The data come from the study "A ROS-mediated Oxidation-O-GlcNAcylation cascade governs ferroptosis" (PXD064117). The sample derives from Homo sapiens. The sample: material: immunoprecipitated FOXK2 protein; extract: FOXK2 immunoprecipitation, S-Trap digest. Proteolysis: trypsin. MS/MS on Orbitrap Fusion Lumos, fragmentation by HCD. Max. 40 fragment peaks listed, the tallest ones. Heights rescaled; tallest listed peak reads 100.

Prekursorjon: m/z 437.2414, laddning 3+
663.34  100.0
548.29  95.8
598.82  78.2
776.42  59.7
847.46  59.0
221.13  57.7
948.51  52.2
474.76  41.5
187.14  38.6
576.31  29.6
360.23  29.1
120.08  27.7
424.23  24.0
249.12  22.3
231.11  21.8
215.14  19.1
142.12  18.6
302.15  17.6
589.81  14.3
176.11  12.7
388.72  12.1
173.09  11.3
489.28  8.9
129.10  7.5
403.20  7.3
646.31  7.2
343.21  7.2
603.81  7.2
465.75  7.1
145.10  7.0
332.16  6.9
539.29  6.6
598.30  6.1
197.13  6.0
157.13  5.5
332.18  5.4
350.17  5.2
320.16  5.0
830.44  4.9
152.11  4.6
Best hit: ITFTALSSEK(+57.02)R
Confidence: 0.70
Alternatives: none found
Observed mass: 1308.702 Da
Peaks accounted for:
| m/z | ion |
|---|---|
| 663.34 | y5 |
| 548.29 | y9²⁺ |
| 598.82 | y10²⁺ |
| 776.42 | y6 |
| 847.46 | y7 |
| 221.13 | internal-TF-CO |
| 948.51 | y8 |
| 474.76 | y8²⁺ |
| 187.14 | a2 |
| 576.31 | y4 |
| 360.23 | y2 |
| 120.08 | imm(F) |
| 424.23 | y7²⁺ |
| 249.12 | internal-TF |
| 231.11 | internal-TF-H2O |
| 215.14 | b2 |
| 302.15 | internal-FTA-H2O |
| 589.81 | y10-H2O²⁺ |
| 388.72 | y6²⁺ |
| 173.09 | internal-TA |
| 489.28 | y3 |
| 646.31 | y5-NH3 |
| 343.21 | y2-NH3 |
| 465.75 | y8-H2O²⁺ |
| 145.10 | internal-TA-CO |
| 332.16 | internal-TFT-H2O |
| 539.29 | y9-H2O²⁺ |
| 197.13 | b2-H2O |
| 332.18 | y5²⁺ |
| 350.17 | internal-TFT |
| 320.16 | internal-FTA |
| 830.44 | y7-NH3 |